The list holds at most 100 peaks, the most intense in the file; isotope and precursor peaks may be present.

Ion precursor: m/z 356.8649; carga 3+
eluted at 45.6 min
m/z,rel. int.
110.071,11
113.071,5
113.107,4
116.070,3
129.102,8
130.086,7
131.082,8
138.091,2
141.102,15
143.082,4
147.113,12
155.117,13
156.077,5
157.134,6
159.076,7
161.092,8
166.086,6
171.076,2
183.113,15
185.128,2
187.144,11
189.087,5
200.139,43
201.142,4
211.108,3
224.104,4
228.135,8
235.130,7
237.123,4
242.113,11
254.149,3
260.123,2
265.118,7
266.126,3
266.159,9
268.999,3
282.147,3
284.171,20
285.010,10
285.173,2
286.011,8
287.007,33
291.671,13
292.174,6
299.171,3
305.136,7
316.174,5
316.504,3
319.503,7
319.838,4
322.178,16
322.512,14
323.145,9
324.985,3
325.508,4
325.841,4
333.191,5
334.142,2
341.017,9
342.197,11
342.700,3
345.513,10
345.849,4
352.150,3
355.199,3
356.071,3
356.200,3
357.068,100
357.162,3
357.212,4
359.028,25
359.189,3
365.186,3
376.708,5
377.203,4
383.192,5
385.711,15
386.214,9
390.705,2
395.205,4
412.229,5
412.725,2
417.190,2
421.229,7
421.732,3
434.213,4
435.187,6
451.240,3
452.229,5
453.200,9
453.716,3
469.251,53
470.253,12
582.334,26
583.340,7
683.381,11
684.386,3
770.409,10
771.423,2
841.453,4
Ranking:
  NLASTLGQHK (99%)
Elemental formula: C45H77N15O15; Monoisotopic mass: 1067.5724 Da; Intensity explained: 49%; Backbone bonds with an ion: 8 of 9; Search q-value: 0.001; Residues whose order the peaks leave open: N1-L2
Fragment ions: immonium H (110.071) | y1-H2O (129.102) | y1-NH3 (130.086) | int. AS-CO (131.082) | y1 (147.113) | int. LA-CO (157.134) | int. AS (159.076) | int. ST-CO (161.092) | int. ST-H2O (171.076) | int. LA (185.128) | int. ST (189.087) | a2 (200.139) | a2 M+1 (201.142) | b2-NH3 (211.108) | b2 (228.135) | y4++ (235.130) | int. AST-H2O (242.113) | int. AST (260.123) | int. QH (266.126) | y2-H2O (266.159) | b3-NH3 (282.147) | y2 (284.171) | y2 M+1 (285.173) | y5++ (291.671) | y5++ M+1 (292.174) | b3 (299.171) | int. GQH (323.145) | y6-H2O++ (333.191) | y6++ (342.197) | y6++ M+1 (342.700) | int. STLG (359.189) | y7-H2O++ (376.708) | y7++ (385.711) | y7++ M+1 (386.214) | y3-NH3 (395.205) | y3 (412.229) | y8++ (421.229) | y8++ M+1 (421.732) | y4-H2O (451.240) | y4-NH3 (452.229) | y4 (469.251) | y4 M+1 (470.253) | y5 (582.334) | y5 M+1 (583.340) | y6 (683.381) | y6 M+1 (684.386) | y7 (770.409) | y8 (841.453)

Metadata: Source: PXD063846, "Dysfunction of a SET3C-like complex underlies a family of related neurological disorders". The sample derives from Mus musculus. Sample details: strain: Flp-In T-REx 293; material: cells; genotype: TBLR1 knockout; treatment: bait: wild-type TBLR1-mCherry. The peptides come from proteins digested with trypsin. Peptide fragmentation: HCD.